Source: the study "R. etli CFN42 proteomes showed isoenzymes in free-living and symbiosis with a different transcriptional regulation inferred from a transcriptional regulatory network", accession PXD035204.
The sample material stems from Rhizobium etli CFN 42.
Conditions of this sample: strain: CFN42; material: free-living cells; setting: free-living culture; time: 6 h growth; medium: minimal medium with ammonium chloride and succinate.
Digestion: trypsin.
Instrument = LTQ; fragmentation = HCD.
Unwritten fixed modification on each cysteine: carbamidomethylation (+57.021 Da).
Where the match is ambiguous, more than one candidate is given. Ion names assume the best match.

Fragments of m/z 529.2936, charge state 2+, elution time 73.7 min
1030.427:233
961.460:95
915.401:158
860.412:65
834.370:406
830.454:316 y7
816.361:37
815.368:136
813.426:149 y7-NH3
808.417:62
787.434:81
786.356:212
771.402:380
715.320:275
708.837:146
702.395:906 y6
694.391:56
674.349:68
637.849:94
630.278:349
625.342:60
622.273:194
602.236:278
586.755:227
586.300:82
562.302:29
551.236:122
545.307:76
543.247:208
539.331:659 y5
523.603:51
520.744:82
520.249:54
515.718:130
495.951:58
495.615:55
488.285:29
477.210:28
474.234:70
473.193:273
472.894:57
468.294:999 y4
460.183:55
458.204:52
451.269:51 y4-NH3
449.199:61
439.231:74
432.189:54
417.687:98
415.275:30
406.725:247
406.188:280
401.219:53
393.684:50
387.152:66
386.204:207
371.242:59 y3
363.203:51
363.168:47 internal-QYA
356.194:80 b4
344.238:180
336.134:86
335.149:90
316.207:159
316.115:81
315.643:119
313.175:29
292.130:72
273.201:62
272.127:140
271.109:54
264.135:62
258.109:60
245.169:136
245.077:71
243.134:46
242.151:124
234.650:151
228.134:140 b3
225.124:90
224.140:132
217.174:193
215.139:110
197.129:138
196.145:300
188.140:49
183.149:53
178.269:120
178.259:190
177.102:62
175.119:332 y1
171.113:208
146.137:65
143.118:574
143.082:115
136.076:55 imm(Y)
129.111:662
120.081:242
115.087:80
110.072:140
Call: GGIQYAPPVR
How sure: 99%
Modified residues: none
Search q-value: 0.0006
Taxon: Rhizobium etli
Observed mass: 1056.573 Da
Order not shown by the fragments: G1-I3, P8-V9